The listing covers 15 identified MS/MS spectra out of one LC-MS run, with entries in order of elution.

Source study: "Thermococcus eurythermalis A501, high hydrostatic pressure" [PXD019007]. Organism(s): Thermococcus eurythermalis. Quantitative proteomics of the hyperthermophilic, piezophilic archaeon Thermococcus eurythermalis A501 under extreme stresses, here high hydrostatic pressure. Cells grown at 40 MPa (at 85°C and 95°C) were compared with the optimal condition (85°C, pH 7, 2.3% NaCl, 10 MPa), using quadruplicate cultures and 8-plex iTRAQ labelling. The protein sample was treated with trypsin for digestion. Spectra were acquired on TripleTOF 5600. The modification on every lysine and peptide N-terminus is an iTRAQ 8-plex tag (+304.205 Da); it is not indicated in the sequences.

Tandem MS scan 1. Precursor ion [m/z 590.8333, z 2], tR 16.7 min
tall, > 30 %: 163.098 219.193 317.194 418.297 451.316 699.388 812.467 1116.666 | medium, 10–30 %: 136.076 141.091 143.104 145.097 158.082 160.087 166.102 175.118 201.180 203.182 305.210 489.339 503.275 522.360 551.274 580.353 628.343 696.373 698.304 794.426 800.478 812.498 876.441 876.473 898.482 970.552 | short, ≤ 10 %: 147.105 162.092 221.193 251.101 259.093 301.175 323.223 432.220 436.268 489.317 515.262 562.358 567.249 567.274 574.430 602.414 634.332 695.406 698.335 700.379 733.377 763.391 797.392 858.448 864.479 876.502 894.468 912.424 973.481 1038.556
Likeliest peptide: LAIM[Oxidation]DAAR (90%)
Molecular formula: C43[13C]7H89N14[15N]O15S | Theoretical neutral mass: 1179.6588 Da | Protein match: Type 2 DNA topoisomerase 6 subunit B (top6B, A0A097QW91)
Interpreted peaks:
- y1, 175.118
- y3, 317.194
- b1, 418.297
- y4, 432.220
- b2, 489.339
- a3, 574.430
- b3, 602.414
- y6-CH4SO, 628.343
- b5-CH4SO, 800.478
- b5, 864.479

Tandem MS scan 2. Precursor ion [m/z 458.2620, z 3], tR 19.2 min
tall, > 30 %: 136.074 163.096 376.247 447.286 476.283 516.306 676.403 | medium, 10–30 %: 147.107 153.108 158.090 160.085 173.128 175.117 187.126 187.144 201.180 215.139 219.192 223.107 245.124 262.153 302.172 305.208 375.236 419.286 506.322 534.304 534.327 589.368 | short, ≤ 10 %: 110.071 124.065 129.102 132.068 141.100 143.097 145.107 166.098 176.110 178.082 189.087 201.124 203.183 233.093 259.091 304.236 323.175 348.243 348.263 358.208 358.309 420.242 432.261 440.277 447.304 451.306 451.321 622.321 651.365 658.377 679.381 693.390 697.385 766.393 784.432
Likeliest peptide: AASYSITISR (99%)
Molecular formula: C53[13C]7H101N16[15N]O19 | Theoretical neutral mass: 1371.7665 Da | Protein match: A-type ATP synthase subunit I (TEU_03105, A0A097QSF4)
Interpreted peaks:
- Y immonium, 136.074
- y1-NH3, 158.090
- internal SI-CO, 173.128
- y1, 175.117
- internal IT-CO, 187.144
- internal SI, 201.124
- internal IT, 215.139
- y2-NH3, 245.124
- y2, 262.153
- internal SIT, 302.172
- y3-NH3, 358.208
- y3, 375.236
- b1, 376.247
- a2, 419.286
- y7^2, 420.242
- b2, 447.286
- y4, 476.283
- a3, 506.322
- b3-H2O, 516.306
- b3, 534.327
- y5, 589.368
- y6-H2O, 658.377
- y6, 676.403
- b4-H2O, 679.381
- b4, 697.385
- b5-H2O, 766.393

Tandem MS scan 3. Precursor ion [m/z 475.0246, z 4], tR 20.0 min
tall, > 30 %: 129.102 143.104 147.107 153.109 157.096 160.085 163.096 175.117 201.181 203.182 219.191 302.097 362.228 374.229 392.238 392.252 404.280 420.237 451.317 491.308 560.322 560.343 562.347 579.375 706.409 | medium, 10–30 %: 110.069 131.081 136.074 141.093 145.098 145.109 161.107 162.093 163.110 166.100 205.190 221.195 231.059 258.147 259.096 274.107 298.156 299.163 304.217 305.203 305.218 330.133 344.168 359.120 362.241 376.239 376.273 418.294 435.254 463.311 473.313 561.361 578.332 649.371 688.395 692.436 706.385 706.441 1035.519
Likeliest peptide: SVSAGVDDAVIQK (99%)
Molecular formula: C68[13C]14H141N21[15N]2O27 | Theoretical neutral mass: 1896.0778 Da | Protein match: Pyrolysin (TEU_09410, A0A097QVN3)
Interpreted peaks:
- internal DDA, 302.097
- b1, 392.238
- y1, 451.317
- a2, 463.311
- b2, 491.308
- b3-H2O, 560.343
- y2-H2O, 561.361
- y2-NH3, 562.347
- b3, 578.332
- y2, 579.375
- b4, 649.371
- b5-H2O, 688.395
- b5, 706.409
- b8, 1035.519

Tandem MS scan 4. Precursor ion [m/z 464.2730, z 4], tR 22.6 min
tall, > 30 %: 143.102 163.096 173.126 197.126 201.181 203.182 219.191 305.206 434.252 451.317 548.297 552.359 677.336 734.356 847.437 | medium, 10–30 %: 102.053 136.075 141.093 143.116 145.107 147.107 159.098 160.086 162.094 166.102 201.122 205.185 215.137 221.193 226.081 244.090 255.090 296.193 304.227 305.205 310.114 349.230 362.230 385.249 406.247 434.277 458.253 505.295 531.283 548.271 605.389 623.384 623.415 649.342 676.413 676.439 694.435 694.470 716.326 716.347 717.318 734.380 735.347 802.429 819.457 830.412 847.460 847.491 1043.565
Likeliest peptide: ENEGLITVAATK (99%)
Molecular formula: C67[13C]14H140N20[15N]2O26 | Theoretical neutral mass: 1853.0720 Da | Protein match: NDP-sugar synthase (TEU_08870, A0A097QVD8)
Interpreted peaks:
- E immonium, 102.053
- b1, 434.252
- y1, 451.317
- b2, 548.297
- y2, 552.359
- y3-H2O, 605.389
- a3, 649.342
- y4-H2O, 676.439
- b3, 677.336
- y4, 694.435
- b4-H2O, 716.347
- b4-NH3, 717.318
- b4, 734.356
- b5-NH3, 830.412
- b5, 847.437
- b7-H2O, 1043.565

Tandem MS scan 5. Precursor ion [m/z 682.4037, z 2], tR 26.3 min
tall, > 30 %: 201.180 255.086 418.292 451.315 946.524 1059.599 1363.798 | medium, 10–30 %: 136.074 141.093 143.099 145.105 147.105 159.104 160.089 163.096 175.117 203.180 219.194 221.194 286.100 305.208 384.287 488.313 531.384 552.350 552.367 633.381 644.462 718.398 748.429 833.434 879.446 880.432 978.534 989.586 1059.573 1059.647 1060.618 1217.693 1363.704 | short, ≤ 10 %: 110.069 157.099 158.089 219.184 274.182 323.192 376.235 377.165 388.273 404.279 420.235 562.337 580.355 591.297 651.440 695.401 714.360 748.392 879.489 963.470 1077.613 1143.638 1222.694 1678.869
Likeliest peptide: LLIEESTVR (99%)
Molecular formula: C53[13C]7H106N15[15N]O19 | Theoretical neutral mass: 1362.8025 Da | Protein match: Apo-citrate lyase phosphoribosyl-dephospho-CoA transferase (TEU_04070, A0A097QSY2)
Interpreted peaks:
- y1-NH3, 158.089
- y1, 175.117
- y2, 274.182
- b1, 418.292
- b2, 531.384
- b3, 644.462
- y7, 833.434
- y8, 946.524
- b6, 989.586
- prec, 1363.798

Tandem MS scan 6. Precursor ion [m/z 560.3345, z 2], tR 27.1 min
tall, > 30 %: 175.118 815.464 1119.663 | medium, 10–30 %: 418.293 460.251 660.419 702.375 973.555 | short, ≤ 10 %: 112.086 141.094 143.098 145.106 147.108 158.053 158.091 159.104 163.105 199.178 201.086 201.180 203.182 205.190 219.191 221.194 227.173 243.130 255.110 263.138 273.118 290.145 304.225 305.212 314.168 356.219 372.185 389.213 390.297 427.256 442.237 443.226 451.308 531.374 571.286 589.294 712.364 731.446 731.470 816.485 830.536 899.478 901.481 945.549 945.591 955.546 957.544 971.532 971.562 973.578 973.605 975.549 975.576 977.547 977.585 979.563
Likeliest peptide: LLEAVDR (99%)
Molecular formula: C42[13C]7H86N13[15N]O15 | Theoretical neutral mass: 1118.6602 Da | Protein match: Large ribosomal subunit protein uL5 (rpl5, A0A097QTH8)
Interpreted peaks:
- R-NH3 immonium, 112.086
- y1-NH3, 158.091
- y1, 175.118
- y2-NH3, 273.118
- y2, 290.145
- whole tag, 305.212
- internal LEA, 314.168
- y3-NH3, 372.185
- y3, 389.213
- a1, 390.297
- b1, 418.293
- y4-H2O, 442.237
- y4-NH3, 443.226
- y4, 460.251
- b2, 531.374
- y5-H2O, 571.286
- y5, 589.294
- b3, 660.419
- y6, 702.375
- b4, 731.470
- b5, 830.536
- b6, 945.549
- prec, 1119.663

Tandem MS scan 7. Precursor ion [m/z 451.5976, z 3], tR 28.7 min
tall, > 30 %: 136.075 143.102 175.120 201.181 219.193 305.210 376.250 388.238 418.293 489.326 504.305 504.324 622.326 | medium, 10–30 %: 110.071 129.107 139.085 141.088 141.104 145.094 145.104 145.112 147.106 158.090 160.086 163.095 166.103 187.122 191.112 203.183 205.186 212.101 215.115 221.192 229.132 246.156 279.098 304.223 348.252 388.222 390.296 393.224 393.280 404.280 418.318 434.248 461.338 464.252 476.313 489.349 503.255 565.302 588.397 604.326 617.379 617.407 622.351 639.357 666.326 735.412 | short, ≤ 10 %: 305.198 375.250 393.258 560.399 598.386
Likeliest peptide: IAVVYDVGGR (99%)
Molecular formula: C54[13C]7H101N16[15N]O17 | Theoretical neutral mass: 1351.7767 Da | Protein match: ABC transporter substrate-binding protein (TEU_08830, A0A097QVC5)
Interpreted peaks:
- Y immonium, 136.075
- y1-NH3, 158.090
- y1, 175.120
- y2-NH3, 215.115
- whole tag, 305.210
- y4, 388.238
- a1, 390.296
- b1, 418.293
- a2, 461.338
- b2, 489.326
- y5, 503.255
- a3, 560.399
- b3, 588.397
- y6, 666.326

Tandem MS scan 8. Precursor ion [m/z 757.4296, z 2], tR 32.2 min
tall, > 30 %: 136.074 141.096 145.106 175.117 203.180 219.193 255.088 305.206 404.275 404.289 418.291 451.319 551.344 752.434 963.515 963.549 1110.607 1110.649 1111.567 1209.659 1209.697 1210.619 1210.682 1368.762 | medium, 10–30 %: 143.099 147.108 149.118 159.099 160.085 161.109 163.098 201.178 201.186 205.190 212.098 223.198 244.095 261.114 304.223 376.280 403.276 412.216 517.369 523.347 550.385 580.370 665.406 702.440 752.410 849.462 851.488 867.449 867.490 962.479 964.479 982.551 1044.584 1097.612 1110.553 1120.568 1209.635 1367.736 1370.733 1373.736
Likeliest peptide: VFPNSLYLTR (98%)
Molecular formula: C64[13C]7H112N17[15N]O18 | Theoretical neutral mass: 1512.8607 Da | Protein match: Probable Brix domain-containing ribosomal biogenesis protein (TEU_06880, A0A097QUC8)
Interpreted peaks:
- Y immonium, 136.074
- y1, 175.117
- a1, 376.280
- b1, 404.275
- internal PNSL, 412.216
- a2, 523.347
- b2, 551.344
- y5, 665.406
- y6, 752.434
- b5, 849.462
- y8, 963.515
- y9, 1110.607

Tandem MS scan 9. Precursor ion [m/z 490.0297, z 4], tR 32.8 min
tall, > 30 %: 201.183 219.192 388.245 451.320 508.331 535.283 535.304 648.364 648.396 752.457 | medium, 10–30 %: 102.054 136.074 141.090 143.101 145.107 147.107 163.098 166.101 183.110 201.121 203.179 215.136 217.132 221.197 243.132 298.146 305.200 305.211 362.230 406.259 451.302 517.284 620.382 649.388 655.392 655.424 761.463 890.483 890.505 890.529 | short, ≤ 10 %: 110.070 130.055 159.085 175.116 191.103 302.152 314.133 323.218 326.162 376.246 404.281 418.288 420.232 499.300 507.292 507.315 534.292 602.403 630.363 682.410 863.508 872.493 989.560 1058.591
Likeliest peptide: TEILEVSEPFGK (99%)
Molecular formula: C75[13C]14H145N19[15N]2O27 | Theoretical neutral mass: 1956.1029 Da | Protein match: Adenylosuccinate lyase (TEU_10260, A0A097QW25)
Interpreted peaks:
- E immonium, 102.054
- whole tag, 305.211
- internal SEP, 314.133
- b1, 406.259
- y1, 451.320
- a2, 507.315
- y2, 508.331
- b2-H2O, 517.284
- b2, 535.304
- a3, 620.382
- b3-H2O, 630.363
- b3, 648.396
- y3, 655.392
- y4, 752.457
- b4, 761.463
- y5-H2O, 863.508
- b5-H2O, 872.493
- b5, 890.505
- b6, 989.560
- b7-H2O, 1058.591

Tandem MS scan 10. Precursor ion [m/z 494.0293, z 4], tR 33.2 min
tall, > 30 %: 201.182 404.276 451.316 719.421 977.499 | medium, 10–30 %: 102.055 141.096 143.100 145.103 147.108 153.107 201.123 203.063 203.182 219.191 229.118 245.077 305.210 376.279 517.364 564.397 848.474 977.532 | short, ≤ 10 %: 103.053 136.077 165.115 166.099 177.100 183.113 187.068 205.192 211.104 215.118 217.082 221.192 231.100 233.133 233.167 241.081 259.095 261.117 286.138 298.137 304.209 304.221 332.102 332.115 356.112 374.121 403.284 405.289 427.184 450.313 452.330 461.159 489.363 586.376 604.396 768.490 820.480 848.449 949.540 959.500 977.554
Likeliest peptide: VLSDEEVEGFIK (99%)
Molecular formula: C75[13C]14H145N19[15N]2O28 | Theoretical neutral mass: 1972.0978 Da | Protein match: DNA helicase (TEU_02295, A0A097QS20)
Interpreted peaks:
- E immonium, 102.055
- internal LS-H2O, 183.113
- internal LS, 201.123
- internal SD, 203.063
- internal DE-CO, 217.082
- internal EV, 229.118
- internal DE, 245.077
- internal VEG, 286.138
- whole tag, 305.210
- internal DEE, 374.121
- a1, 376.279
- b1, 404.276
- y1, 451.316
- a2, 489.363
- b2, 517.364
- y2, 564.397
- b3-H2O, 586.376
- b3, 604.396
- b4, 719.421
- y4, 768.490
- b5, 848.474
- b6-H2O, 959.500
- b6, 977.499

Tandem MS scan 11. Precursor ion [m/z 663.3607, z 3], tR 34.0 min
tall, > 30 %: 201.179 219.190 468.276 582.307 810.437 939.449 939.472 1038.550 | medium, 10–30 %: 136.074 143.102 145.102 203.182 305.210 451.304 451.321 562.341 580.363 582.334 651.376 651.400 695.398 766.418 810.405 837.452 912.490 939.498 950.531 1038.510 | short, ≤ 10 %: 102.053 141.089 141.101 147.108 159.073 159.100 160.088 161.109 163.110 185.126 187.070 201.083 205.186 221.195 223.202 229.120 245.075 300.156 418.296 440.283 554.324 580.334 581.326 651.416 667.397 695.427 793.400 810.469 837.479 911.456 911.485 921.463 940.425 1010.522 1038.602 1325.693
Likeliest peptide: YNLDEVLADAEK (99%)
Molecular formula: C74[13C]14H142N20[15N]2O29 | Theoretical neutral mass: 1987.0723 Da | Protein match: Diaminopimelate aminotransferase (TEU_03445, A0A097QSN6)
Interpreted peaks:
- Y immonium, 136.074
- internal AD, 187.070
- internal LD, 229.120
- internal DE, 245.075
- internal LAD, 300.156
- whole tag, 305.210
- a1, 440.283
- y1, 451.321
- b1, 468.276
- a2, 554.324
- y2-H2O, 562.341
- y2, 580.363
- y8-NH3^2, 581.326
- y3, 651.400
- a3, 667.397
- b3, 695.398
- y4, 766.418
- b4-NH3, 793.400
- b4, 810.437
- y5, 837.452
- b5-H2O, 921.463
- b5, 939.472
- y6, 950.531
- b6, 1038.550

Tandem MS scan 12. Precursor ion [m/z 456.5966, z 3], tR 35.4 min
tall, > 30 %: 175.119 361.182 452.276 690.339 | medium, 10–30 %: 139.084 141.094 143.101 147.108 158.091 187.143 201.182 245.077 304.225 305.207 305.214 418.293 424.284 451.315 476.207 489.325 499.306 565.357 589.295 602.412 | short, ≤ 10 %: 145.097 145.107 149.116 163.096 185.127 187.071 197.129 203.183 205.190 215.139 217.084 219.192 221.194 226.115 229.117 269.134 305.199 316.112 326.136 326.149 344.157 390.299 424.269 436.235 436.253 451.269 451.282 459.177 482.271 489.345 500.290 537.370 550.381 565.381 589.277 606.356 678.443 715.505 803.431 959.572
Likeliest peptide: FILTLDGER (99%)
Molecular formula: C55[13C]7H102N15[15N]O18 | Theoretical neutral mass: 1366.7763 Da | Protein match: NADH dehydrogenase (TEU_02010, A0A097QRV8)
Interpreted peaks:
- y1-NH3, 158.091
- y1, 175.119
- internal GE, 187.071
- internal LT-CO, 187.143
- internal LT-H2O, 197.129
- internal LT, 215.139
- internal LD, 229.117
- whole tag, 305.214
- y3-NH3, 344.157
- y3, 361.182
- a1, 424.284
- b1, 452.276
- y4-NH3, 459.177
- y4, 476.207
- a2, 537.370
- b2, 565.357
- y5, 589.295
- b3, 678.443
- y6, 690.339
- y7, 803.431

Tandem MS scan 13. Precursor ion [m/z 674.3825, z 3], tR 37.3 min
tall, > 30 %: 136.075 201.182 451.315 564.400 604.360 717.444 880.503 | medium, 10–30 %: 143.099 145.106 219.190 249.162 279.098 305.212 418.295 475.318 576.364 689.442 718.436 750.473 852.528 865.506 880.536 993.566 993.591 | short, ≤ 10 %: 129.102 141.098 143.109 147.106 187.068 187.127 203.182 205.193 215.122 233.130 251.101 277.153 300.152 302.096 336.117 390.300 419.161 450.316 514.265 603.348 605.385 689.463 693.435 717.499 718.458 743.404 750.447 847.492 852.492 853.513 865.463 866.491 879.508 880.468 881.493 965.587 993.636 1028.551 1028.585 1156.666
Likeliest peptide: IGELYLYDGELK (99%)
Molecular formula: C80[13C]14H149N19[15N]2O27 | Theoretical neutral mass: 2020.1342 Da | Protein match: Peptidase S9 (TEU_01820, A0A097QRS0)
Interpreted peaks:
- Y immonium, 136.075
- internal LY-CO, 249.162
- internal YD-CO, 251.101
- internal LY, 277.153
- internal YD, 279.098
- internal GEL, 300.152
- internal DGE, 302.096
- whole tag, 305.212
- internal YDG, 336.117
- a1, 390.300
- b1, 418.295
- y1, 451.315
- b2, 475.318
- y2, 564.400
- a3, 576.364
- b3, 604.360
- y3, 693.435
- b4, 717.444
- y4, 750.473
- y5-H2O, 847.492
- y5, 865.506
- b5, 880.503
- b6, 993.591
- y6, 1028.551
- b7, 1156.666

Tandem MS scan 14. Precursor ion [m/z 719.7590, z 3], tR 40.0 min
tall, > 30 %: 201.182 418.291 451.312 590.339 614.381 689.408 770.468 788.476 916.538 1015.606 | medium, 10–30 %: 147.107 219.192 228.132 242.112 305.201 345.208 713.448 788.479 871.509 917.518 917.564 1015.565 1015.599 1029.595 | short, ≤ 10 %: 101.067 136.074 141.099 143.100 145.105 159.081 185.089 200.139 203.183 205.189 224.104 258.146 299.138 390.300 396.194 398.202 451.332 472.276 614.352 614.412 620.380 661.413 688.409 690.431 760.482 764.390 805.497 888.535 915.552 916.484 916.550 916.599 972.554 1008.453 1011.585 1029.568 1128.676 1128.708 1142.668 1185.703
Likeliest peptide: LGDVVQVIGTTGVYK (99%)
Molecular formula: C84[13C]14H165N23[15N]2O28 | Theoretical neutral mass: 2156.2666 Da | Protein match: IFT52 GIFT domain-containing protein (TEU_09575, A0A097QVQ7)
Interpreted peaks:
- Y immonium, 136.074
- internal VQ-CO, 200.139
- internal VQ, 228.132
- internal TGV, 258.146
- a1, 390.300
- b1, 418.291
- y1, 451.312
- b3, 590.339
- y2, 614.381
- a4, 661.413
- b4, 689.408
- y3, 713.448
- a5, 760.482
- y4, 770.468
- b5, 788.479
- y5, 871.509
- b6, 916.538
- y6, 972.554
- y7-H2O, 1011.585
- b7, 1015.606
- y7, 1029.595
- b8, 1128.708
- y8, 1142.668
- b9, 1185.703

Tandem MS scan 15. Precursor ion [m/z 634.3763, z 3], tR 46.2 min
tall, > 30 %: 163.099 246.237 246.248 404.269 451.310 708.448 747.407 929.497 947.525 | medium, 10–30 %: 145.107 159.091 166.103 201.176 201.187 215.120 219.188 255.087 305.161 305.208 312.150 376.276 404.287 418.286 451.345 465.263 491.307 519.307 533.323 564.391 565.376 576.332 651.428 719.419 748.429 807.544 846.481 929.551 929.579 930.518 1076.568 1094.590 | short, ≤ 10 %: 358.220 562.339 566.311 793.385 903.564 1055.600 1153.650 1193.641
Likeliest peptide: VDDIVTFVGSLK (99%)
Molecular formula: C73[13C]14H145N19[15N]2O25 | Theoretical neutral mass: 1900.1131 Da | Protein match: Geranylgeranyl transferase type II subunit beta (TEU_09050, A0A097QVG9)
Interpreted peaks:
- whole tag, 305.208
- a1, 376.276
- y5^2, 404.269
- b1, 404.287
- y1, 451.310
- a2, 491.307
- b2, 519.307
- y2, 564.391
- y3, 651.428
- y4, 708.448
- a4, 719.419
- b4, 747.407
- b5, 846.481
- b6-H2O, 929.497
- b6, 947.525
- b7-H2O, 1076.568
- b7, 1094.590
- b8, 1193.641